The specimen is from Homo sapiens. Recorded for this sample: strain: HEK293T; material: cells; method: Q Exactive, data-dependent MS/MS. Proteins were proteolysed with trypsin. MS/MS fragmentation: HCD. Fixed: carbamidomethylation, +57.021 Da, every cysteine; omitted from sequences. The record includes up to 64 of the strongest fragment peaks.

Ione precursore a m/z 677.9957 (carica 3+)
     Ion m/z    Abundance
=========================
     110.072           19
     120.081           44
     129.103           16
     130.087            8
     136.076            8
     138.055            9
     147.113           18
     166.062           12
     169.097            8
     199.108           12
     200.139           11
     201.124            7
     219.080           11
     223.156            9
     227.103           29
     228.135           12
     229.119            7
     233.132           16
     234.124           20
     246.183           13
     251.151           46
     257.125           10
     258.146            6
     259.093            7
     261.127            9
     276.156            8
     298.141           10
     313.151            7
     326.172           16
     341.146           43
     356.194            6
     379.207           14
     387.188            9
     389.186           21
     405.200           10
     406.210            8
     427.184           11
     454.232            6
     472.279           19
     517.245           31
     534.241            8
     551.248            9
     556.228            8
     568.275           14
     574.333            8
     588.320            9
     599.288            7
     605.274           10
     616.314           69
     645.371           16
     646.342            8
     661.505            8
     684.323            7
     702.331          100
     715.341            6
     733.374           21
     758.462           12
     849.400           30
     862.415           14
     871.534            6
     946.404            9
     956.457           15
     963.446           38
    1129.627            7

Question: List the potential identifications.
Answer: {"M(ox)LQQVPENINFPAEEEK": "secure, 99%"}

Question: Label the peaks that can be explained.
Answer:
120.081,immonium F
129.103,y1-H2O
130.087,y1-NH3
147.113,y1
169.097,internal PA
199.108,internal PE-CO
200.139,internal QV-CO
227.103,internal PE
228.135,internal QV
233.132,a2
257.125,internal QQ
258.146,y2-H2O
259.093,internal EE
261.127,b2
276.156,y2
298.141,internal PAE
326.172,internal VPE
341.146,internal PEN
356.194,internal QQV
387.188,y3-H2O
389.186,b3
405.200,y3
427.184,internal PAEE
454.232,internal QVPE
517.245,b4
534.241,y4
556.228,internal PAEEE
568.275,internal PENIN
588.320,a5
599.288,b5-NH3
605.274,y5
616.314,b5
684.323,y6-H2O
702.331,y6
715.341,internal PENINF
849.400,y7
956.457,b8
963.446,y8

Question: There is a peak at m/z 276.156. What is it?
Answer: The identity of the m/z 276.156 peak is y2: the last 2 residues (EK), charge 1+.

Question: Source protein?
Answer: Isoleucine--tRNA ligase, cytoplasmic (IARS1, P41252), residues 1 to 17.

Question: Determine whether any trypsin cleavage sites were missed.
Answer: No.